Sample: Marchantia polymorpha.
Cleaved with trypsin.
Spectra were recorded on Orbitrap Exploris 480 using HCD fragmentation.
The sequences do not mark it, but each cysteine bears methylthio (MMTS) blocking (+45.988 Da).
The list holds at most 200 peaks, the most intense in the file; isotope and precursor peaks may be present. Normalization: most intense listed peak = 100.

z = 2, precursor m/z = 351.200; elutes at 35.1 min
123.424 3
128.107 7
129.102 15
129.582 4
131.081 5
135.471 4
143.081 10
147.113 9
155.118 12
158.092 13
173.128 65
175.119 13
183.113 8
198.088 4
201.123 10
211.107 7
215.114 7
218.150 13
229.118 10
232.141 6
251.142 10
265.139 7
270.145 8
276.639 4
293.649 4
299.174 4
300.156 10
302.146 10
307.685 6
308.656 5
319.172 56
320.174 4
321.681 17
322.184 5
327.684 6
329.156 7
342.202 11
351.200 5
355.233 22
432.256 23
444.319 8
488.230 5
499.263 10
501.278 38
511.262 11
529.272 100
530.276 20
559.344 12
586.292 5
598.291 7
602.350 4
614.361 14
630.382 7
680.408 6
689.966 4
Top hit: SIS(-18.01)LSGR
Confidence: 0.90
Modified residues: dehydration on S3
Calculated monoisotopic mass: 700.3868 Da
Matched intensity: 43%
Bond coverage: 6 of 6
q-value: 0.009
Order taken from the database: none
What each peak is:
158.092 → y1-NH3+
173.128 → a2+
175.119 → y1+
183.113 → b2-H2O+
201.123 → b2+
215.114 → y2-NH3+
232.141 → y2+
251.142 → y5++
270.145 → b3+
299.174 → y6-NH3++
302.146 → y3-NH3+
307.685 → y6++
319.172 → y3+
320.174 → y3+ 13C
351.200 → precursor++
432.256 → y4+
501.278 → y5+
614.361 → y6+